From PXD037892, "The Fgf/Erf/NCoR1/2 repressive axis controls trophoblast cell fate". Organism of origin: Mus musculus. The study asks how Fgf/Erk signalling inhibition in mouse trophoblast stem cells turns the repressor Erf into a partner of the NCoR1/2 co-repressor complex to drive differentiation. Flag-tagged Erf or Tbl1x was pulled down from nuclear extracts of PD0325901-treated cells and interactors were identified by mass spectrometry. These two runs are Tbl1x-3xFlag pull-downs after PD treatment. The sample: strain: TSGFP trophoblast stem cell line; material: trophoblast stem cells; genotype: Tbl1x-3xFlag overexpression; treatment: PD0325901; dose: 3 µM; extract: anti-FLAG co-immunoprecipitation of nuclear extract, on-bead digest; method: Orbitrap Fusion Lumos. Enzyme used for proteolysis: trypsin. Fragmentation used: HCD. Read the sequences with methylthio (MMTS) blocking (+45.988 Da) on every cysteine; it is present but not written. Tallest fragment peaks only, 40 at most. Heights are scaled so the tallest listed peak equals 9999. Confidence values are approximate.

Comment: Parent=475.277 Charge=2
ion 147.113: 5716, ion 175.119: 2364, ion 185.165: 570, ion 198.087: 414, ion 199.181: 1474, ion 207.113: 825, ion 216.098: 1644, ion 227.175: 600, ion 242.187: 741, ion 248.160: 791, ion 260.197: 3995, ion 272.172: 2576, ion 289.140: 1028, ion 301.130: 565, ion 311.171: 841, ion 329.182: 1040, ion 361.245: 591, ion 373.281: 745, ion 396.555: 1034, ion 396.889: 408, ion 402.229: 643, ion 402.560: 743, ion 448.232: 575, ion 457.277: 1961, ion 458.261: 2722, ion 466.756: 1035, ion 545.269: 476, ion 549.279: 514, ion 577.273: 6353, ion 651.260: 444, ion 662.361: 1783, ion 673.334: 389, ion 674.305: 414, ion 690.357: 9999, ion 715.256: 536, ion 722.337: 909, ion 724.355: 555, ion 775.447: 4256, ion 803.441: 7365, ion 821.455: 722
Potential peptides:
1. RQYELLK	90%
Modified residues: none
Molecular formula: C43H72N12O12
Matched intensity: 65%
Bonds covered: 4 of 6
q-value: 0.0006
Protein: Chromosome-associated kinesin KIF4 (Kif4, P33174)
Species: Mus musculus
Ion assignments:
690.357 b5
803.441 b6
577.273 b4
147.113 y1
775.447 a6
260.197 y2
662.361 a5
199.181 internal LL-CO
289.140 b4 2+
373.281 y3
242.187 y2-H2O
227.175 internal LL
448.232 b3
549.279 a4
673.334 b5-NH3